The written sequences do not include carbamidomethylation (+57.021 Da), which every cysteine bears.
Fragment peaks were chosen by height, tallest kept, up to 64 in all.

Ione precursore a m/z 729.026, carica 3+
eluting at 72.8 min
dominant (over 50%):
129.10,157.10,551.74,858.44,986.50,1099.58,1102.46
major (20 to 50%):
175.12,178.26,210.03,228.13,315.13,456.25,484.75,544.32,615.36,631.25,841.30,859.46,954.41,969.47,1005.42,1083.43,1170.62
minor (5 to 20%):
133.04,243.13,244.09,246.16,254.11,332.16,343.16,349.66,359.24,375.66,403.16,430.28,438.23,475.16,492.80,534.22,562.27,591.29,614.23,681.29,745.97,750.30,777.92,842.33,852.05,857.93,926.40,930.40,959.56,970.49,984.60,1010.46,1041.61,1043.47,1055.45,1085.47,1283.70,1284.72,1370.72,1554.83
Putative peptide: (+43.01)-IADQCPSSLAIQENANALAR [80%]; something else [20%]
Neutral mass: 2184.056 Da
Annotation: 129.10 -> a1 | 133.04 -> Imm-C(cam) | 157.10 -> b1 | 175.12 -> y1 | 228.13 -> b2 | 244.09 -> internal-DQ | 246.16 -> y2 | 315.13 -> internal-ADQ | 343.16 -> b3 | 359.24 -> y3 | 430.28 -> y4 | 456.25 -> internal-PSSLA | 475.16 -> internal-ADQC | 484.75 -> y9-H2O++ | 544.32 -> y5 | 615.36 -> y6 | 631.25 -> b5 | 777.92 -> y15++ | 857.93 -> y16++ | 858.44 -> y8 | 969.47 -> y9-NH3 | 986.50 -> y9 | 1099.58 -> y10 | 1170.62 -> y11 | 1283.70 -> y12 | 1284.72 -> y12 isotope | 1370.72 -> y13 | 1554.83 -> y15

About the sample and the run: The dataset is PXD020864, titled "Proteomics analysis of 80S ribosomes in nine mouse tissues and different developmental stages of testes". Origin (species): Mus musculus. Sample conditions: material: kidney; time: adult; extract: 80S ribosome (monosome) proteins. The enzyme used for digestion was trypsin. Fragmentation: HCD; instrument: Orbitrap Fusion Lumos.